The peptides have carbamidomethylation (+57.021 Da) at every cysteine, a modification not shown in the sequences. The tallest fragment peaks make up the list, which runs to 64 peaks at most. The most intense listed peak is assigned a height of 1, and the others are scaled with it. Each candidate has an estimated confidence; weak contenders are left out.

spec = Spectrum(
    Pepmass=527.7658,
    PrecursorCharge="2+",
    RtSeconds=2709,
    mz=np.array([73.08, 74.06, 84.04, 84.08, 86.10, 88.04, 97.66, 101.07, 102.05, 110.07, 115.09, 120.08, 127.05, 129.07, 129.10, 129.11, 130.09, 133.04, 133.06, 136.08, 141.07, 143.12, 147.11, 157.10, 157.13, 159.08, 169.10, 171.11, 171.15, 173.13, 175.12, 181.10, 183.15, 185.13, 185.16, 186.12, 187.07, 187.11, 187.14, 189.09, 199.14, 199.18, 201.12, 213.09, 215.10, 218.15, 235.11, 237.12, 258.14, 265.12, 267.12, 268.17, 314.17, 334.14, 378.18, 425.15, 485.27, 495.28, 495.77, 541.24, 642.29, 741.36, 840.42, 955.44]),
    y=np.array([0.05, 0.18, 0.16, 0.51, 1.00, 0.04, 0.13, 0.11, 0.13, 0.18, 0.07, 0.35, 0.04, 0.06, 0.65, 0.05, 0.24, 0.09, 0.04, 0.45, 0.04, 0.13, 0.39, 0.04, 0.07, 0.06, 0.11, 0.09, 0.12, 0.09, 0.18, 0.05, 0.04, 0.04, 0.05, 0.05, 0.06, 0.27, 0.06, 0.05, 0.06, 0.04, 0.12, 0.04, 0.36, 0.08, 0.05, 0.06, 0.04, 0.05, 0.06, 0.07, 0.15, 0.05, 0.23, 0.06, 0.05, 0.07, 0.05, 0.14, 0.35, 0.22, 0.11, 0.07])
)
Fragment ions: 74.06 -> immonium T; 84.08 -> immonium K-NH3; 88.04 -> immonium D; 129.10 -> y1-H2O; 130.09 -> y1-NH3; 133.04 -> immonium C(cam); 136.08 -> immonium Y; 147.11 -> y1; 187.11 -> a2; 201.12 -> y2-NH3; 215.10 -> b2; 218.15 -> y2; 314.17 -> b3; 378.18 -> y3; 425.15 -> internal TYC; 541.24 -> y4; 642.29 -> y5; 741.36 -> y6; 840.42 -> y7; 955.44 -> y8
Candidates:
- VDVVTYCAK	0.99
PTMs: only the fixed ones
Formula: C46H75N11O15S
Precursor mass error: +0.5 ppm
Intensity explained: 52%
Neutral mass: 1053.517 Da
Peptide ends: one end was not made by the enzyme

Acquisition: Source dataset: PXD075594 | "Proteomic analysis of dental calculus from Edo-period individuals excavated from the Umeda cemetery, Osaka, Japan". Sample details: organism: Homo sapiens; material: dental calculus (archaeological). Protein digestion was performed with trypsin. Run on Q Exactive Plus, fragmented with HCD.